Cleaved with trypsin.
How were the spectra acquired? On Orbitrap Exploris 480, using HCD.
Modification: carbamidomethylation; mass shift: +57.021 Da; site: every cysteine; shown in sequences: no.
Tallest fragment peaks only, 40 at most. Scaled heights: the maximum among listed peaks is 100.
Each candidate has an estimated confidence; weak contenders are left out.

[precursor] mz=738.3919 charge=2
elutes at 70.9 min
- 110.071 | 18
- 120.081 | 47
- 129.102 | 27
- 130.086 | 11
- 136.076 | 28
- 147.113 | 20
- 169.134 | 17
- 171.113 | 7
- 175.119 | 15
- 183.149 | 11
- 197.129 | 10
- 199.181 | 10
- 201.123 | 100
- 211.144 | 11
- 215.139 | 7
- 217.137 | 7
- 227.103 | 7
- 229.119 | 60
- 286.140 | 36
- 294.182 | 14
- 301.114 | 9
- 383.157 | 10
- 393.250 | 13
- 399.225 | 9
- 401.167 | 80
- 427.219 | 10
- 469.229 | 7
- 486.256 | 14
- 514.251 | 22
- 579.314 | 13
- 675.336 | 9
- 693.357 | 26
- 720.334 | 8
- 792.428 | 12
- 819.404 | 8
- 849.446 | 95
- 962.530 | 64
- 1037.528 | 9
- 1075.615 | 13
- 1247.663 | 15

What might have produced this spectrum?
DLGDIIGVNGEVFK
Probability correct: 0.99
Other possibilities: none

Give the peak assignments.
120.08 immonium F | 129.10 y1-18 | 130.09 y1-17 | 147.11 y1 | 171.11 int. LG | 201.12 a2 | 229.12 b2 | 286.14 b3 | 294.18 y2 | 301.11 int. NGE | 383.16 b4-18 | 393.25 y3 | 399.23 int. LGDI | 401.17 b4 | 486.26 a5 | 514.25 b5 | 579.31 y5 | 693.36 y6 | 792.43 y7 | 849.45 y8 | 962.53 y9 | 1075.62 y10 | 1247.66 y12